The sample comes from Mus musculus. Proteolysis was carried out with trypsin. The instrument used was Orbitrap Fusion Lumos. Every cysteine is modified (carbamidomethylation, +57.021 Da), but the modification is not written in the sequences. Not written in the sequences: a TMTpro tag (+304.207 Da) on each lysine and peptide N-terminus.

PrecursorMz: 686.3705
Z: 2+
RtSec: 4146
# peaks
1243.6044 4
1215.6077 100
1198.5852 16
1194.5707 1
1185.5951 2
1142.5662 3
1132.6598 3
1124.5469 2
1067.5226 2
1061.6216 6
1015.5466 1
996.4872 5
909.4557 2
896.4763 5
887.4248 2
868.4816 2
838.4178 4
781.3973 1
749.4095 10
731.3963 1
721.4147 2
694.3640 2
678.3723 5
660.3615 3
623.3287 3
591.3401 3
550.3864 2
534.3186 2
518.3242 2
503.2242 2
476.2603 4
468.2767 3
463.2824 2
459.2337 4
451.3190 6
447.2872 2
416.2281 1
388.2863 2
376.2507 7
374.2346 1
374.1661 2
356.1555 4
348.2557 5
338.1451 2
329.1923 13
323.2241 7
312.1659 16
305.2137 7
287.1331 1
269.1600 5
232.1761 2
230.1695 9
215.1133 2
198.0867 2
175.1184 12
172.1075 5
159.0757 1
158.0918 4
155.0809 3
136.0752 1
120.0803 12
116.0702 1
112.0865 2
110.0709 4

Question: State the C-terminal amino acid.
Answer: Arginine, R.

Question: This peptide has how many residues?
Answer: 11 residues long.

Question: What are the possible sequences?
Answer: ASAGSAFFPGR, probability 0.99

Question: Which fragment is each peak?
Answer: 112.09 imm(R-NH3); 120.08 imm(F); 158.09 y1-NH3; 175.12 y1; 215.11 y2-NH3; 287.13 int(AGSA); 305.21 cleaved tag; 312.17 y5++; 329.19 y3; 348.26 a1; 376.25 b1; 459.23 y4-NH3; 463.28 b2; 476.26 y4; 534.32 b3; 591.34 b4; 623.33 y5; 660.36 b5-H2O; 678.37 b5; 694.36 y6; 721.41 a6; 731.40 b6-H2O; 749.41 b6; 781.40 y7; 838.42 y8; 868.48 a7; 896.48 b7; 909.46 y9; 996.49 y10

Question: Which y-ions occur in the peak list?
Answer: y1, y3, y4, y5, y6, y7, y8, y9 and y10.

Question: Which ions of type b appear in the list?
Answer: b1, b2, b3, b4, b5, b6 and b7.